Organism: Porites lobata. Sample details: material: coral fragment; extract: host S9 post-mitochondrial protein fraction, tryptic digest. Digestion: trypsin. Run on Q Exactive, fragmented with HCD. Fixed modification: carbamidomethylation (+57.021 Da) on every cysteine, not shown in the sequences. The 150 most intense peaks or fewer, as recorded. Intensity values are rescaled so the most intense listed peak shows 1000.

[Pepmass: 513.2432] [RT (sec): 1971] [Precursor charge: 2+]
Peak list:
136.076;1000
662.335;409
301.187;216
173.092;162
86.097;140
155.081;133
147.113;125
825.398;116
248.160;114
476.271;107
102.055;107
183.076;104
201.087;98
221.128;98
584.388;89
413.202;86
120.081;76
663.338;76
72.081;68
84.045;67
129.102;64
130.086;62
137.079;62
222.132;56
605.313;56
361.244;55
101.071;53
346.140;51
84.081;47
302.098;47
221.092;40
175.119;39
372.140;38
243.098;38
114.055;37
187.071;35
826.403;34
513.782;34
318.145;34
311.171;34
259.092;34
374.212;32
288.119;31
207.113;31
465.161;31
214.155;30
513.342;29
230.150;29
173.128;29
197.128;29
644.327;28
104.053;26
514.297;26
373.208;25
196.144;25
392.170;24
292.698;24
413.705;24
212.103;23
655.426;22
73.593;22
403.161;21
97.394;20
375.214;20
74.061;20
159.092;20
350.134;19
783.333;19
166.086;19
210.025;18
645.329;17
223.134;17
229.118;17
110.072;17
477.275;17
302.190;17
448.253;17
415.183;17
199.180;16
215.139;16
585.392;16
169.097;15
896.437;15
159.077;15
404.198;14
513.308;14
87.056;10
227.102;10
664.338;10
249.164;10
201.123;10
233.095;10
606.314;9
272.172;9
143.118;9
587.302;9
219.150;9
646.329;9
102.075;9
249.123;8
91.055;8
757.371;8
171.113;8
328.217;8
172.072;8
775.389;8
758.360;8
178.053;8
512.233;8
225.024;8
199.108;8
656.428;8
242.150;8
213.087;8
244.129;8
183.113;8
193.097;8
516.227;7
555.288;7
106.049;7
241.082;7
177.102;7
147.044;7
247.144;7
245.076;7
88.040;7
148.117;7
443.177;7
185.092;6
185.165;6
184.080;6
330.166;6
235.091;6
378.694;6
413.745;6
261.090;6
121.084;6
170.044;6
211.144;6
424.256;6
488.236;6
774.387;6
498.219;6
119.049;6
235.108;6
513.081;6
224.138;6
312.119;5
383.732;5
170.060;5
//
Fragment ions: 147.113 is y1, 248.160 is y2, 361.244 is y3, 476.271 is y4, 605.313 is y5, 662.335 is y6, 825.398 is y7, 413.202 is y7^2, 896.437 is y8, 201.087 is b2, 129.102 is y1-18, 130.086 is y1-17, 230.150 is y2-18, 587.302 is y5-18, 644.327 is y6-18, 404.198 is y7-18^2, 183.076 is b2-18, 346.140 is b3-18, 403.161 is b4-18, 102.055 is a1, 173.092 is a2, 159.077 is internal-GE-28, 187.071 is internal-GE, 193.097 is internal-YG-28, 197.128 is internal-LT-18, 201.123 is internal-DL-28, 207.113 is internal-AY-28, 215.139 is internal-LT, 221.092 is internal-YG, 229.118 is internal-DL, 235.108 is internal-AY, 245.076 is internal-ED, 302.098 is internal-GED, 330.166 is internal-DLT, 350.134 is internal-YGE, 415.183 is internal-GEDL, 465.161 is internal-YGED, 74.061 is T immonium, 84.045 is E-18 immonium, 84.081 is K-17 immonium, 86.097 is L/I immonium, 88.040 is D immonium, 136.076 is Y immonium, 137.079 is Y immonium 13C, 148.117 is y1 13C, 184.080 is b2-18 13C, 249.164 is y2 13C, 413.705 is y7^2 13C, 477.275 is y4 13C, 606.314 is y5 13C, 645.329 is y6-18 13C, 646.329 is y6-18 13C2, 663.338 is y6 13C, 664.338 is y6 13C2, 826.403 is y7 13C
Ranked matches:
- EAYGEDLTK (very high)
Mods: none | Formula: C44H68N10O18 | Explained intensity: 64% | Bonds covered: 8 of 8 | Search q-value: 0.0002 | Precursor neutral mass: 1024.472 Da | Residues the ladder does not order: none